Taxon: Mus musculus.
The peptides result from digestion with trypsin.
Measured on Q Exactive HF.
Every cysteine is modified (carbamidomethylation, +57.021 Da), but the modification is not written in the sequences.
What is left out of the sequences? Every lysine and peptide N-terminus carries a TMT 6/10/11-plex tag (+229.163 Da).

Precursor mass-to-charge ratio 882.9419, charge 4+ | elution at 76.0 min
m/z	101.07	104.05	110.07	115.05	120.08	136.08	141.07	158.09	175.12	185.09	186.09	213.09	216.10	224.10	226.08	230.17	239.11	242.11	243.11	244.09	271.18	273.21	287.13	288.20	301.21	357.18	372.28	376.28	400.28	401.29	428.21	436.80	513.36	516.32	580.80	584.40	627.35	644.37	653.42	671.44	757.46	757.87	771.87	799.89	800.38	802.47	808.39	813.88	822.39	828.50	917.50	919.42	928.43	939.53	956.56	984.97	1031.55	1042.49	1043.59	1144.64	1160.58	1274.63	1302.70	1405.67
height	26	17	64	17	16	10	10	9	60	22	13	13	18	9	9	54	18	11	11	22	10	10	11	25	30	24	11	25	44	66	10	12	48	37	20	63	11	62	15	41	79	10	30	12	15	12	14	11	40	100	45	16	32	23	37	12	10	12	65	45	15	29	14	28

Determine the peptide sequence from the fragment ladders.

The neutral mass is 3527.738 Da for the 4+ precursor at m/z 882.9419.

y-ion ladder, read starting at the C-terminus, from H2O plus a proton (19.018):
y1 175.12: +156.10 = R
y2 288.20: +113.08 = L/I
y3 401.29: +113.09 = L/I
y4 516.32: +115.03 = D
y5 644.37: +128.05 = Q
y6 757.46: +113.09 = L/I
y7 828.50: +71.04 = A
y8 956.56: +128.06 = Q
y9 1043.59: +87.03 = S
y10 1144.64: +101.05 = T
y12 1302.70: +158.06 = possibly A + S, or G + T (order not shown)
Between the last y ion and the whole peptide (MH+): 2226.05 = an open gap

Here is the b series, read from the N-terminus and starting from a proton (1.007):
b1 301.21: +300.20 = A with the terminal +229.16
b2 400.28: +99.07 = V
b3 513.36: +113.08 = L/I
b4 584.40: +71.04 = A
b5 671.44: +87.04 = S
b6 802.47: +131.03 = M
b7 917.50: +115.03 = D
b8 1031.55: +114.05 = N
b9 1160.58: +129.03 = E
b10 1274.63: +114.05 = N

Given the precursor mass, the b ion at 1274.63 and the y ion at 1302.70 break bonds that are 952.42 apart: an open gap

These steps get as far as AVLASMDNEN[952.42 Da][158.06 Da]TSQALQDLLR, leaving the gaps open. L stands for leucine or isoleucine, which have the same mass.

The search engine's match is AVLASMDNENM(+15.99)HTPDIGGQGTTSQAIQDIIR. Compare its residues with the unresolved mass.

Gap 952.42 -> M(+15.99)HTPDIGGQ (952.407)
Gap 158.06 -> GT (158.069)
Peptide mass: 3527.719 Da (calculated).

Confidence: 95%
Peak identities: 175.12 (y1), 288.20 (y2), 401.29 (y3), 516.32 (y4), 644.37 (y5), 757.46 (y6), 828.50 (y7), 956.56 (y8), 1043.59 (y9), 1144.64 (y10), 1302.70 (y12), 301.21 (b1), 400.28 (b2), 513.36 (b3), 584.40 (b4), 671.44 (b5), 802.47 (b6), 917.50 (b7), 1031.55 (b8), 1160.58 (b9), 1274.63 (b10), 158.09 (y1-NH3), 271.18 (y2-NH3), 627.35 (y5-NH3), 939.53 (y8-NH3), 653.42 (b5-H2O), 273.21 (a1), 372.28 (a2), 115.05 (int(GG)), 185.09 (int(PD-CO)), 186.09 (int(GQ)), 213.09 (int(PD)), 216.10 (int(SQ)), 226.08 (int(NE-H2O)), 239.11 (int(HT)), 243.11 (int(GGQ)), 244.09 (int(NE)), 287.13 (int(QGT)), 357.18 (int(IQD)), 428.21 (int(AIQD)), 101.07 (imm(Q)), 104.05 (imm(M)), 110.07 (imm(H)), 230.17 (cleaved tag)